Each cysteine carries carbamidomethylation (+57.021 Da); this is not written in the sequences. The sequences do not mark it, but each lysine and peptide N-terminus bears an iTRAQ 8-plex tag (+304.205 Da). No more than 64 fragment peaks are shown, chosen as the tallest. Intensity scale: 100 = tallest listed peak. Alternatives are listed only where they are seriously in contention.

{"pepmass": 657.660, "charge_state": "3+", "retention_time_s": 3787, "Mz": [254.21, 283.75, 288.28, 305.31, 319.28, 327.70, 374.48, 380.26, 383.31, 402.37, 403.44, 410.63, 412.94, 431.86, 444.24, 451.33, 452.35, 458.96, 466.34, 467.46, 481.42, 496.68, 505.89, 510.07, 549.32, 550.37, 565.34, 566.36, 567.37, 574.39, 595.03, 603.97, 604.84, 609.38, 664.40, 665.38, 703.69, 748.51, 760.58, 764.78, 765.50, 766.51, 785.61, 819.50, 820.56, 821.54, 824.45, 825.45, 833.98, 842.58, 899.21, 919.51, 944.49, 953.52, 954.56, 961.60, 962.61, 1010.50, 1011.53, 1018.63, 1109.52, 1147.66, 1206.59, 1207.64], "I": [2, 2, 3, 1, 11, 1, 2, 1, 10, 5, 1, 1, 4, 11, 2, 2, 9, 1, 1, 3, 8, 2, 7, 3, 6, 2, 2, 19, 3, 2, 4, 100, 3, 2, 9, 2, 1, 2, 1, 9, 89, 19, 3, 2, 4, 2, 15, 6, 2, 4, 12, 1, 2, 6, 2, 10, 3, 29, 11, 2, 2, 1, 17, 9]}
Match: FNAQPVGECDFNIR (99%)
Calculated mass: 1969.9623 Da | Share of listed intensity explained: 88% | Backbone bonds with an ion: 12 of 13 | Precursor neutral mass: 1969.958 Da
Interpreted peaks:
288.28 → y2+
402.37 → y3+
664.40 → y5+
824.45 → y6+
412.94 → y6++
953.52 → y7+
1010.50 → y8+
505.89 → y8++
1109.52 → y9+
1206.59 → y10+
603.97 → y10++
452.35 → b1+
566.36 → b2+
283.75 → b2++
319.28 → b3++
765.50 → b4+
383.31 → b4++
431.86 → b5++
961.60 → b6+
481.42 → b6++
1018.63 → b7+
510.07 → b7++
1147.66 → b8+
785.61 → b11++
842.58 → b12++
899.21 → b13++
595.03 → y10-H2O++
748.51 → b4-NH3+
403.44 → y3+ isotope
567.37 → b2+ isotope
665.38 → y5+ isotope
766.51 → b4+ isotope
825.45 → y6+ isotope
954.56 → y7+ isotope
962.61 → b6+ isotope
1011.53 → y8+ isotope
1207.64 → y10+ isotope

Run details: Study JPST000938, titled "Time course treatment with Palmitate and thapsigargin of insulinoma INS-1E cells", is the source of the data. Sampled organism(s): Rattus rattus. Experimental condition: material: INS-1E insulinoma cells; strain: INS-1E. Peptides were produced with trypsin as the protease. Peptides were fragmented with CID and the spectra were recorded on LTQ Orbitrap Velos. Fragment m/z values are accurate only to about 0.5.